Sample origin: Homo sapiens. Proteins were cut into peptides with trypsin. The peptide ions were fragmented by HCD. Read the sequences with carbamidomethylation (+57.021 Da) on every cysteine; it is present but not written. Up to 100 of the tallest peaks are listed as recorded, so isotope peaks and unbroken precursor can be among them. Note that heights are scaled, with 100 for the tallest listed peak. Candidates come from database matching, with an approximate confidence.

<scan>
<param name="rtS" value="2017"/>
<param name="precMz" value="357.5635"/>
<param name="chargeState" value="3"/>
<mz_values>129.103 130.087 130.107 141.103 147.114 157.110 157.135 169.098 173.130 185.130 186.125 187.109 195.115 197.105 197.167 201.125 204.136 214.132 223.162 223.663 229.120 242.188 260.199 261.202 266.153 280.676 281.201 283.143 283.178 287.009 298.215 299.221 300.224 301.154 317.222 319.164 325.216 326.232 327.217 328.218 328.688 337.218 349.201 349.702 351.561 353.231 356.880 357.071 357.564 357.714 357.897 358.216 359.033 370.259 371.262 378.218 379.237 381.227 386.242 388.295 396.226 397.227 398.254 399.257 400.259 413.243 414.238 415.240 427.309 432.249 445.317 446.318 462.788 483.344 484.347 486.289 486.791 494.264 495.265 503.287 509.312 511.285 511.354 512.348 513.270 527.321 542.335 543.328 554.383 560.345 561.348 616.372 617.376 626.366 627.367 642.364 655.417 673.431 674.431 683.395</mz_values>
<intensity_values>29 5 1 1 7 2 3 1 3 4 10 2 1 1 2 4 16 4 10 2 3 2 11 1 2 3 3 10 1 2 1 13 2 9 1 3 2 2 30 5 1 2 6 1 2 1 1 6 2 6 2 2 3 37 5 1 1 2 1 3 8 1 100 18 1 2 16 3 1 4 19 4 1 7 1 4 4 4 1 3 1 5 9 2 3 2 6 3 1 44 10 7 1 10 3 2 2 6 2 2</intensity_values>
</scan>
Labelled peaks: 147.114 [y1 +K], 260.199 [y2 +L], 388.295 [y3 +K], 445.317 [y4 +G], 223.162 [y4++], 560.345 [y5 +D], 280.676 [y5++], 673.431 [y6 +L], 337.218 [y6++], 214.132 [b2 +RG], 327.217 [b3 +L], 398.254 [b4 +A], 626.366 [b6 +LD], 683.395 [b7 +G], 462.788 [b9++ +KL], 129.103 [y1-H2O], 130.087 [y1-NH3], 242.188 [y2-H2O], 427.309 [y4-H2O], 542.335 [y5-H2O], 655.417 [y6-H2O], 197.105 [b2-NH3], 381.227 [b4-NH3], 299.221 [a3], 370.259 [a4], 351.561 [precursor-H2O+++], 357.564 [precursor+++], 157.135 [int(LA-CO)], 185.130 [int(LA)], 186.125 [int(GK)], 201.125 [int(LD-CO)], 229.120 [int(LD)], 298.215 [int(LAL)], 301.154 [int(DGK)], 413.243 [int(LALD)], 414.238 [int(LDGK)], 130.107 [y1-H2O iso1], 223.663 [y4++ iso1], 261.202 [y2 iso1], 300.224 [a3 iso1], 328.218 [b3 iso1], 357.897 [precursor+++ iso1], 371.262 [a4 iso1], 399.257 [b4 iso1], 400.259 [b4 iso2], 415.240 [int(LDGK) iso1], 446.318 [y4 iso1], 561.348 [y5 iso1], 627.367 [b6 iso1], 674.431 [y6 iso1]
Peptide: RGLALDGKLK (moderate) / RGIALDGKIK (very weak)
Leucine and isoleucine cannot be told apart here.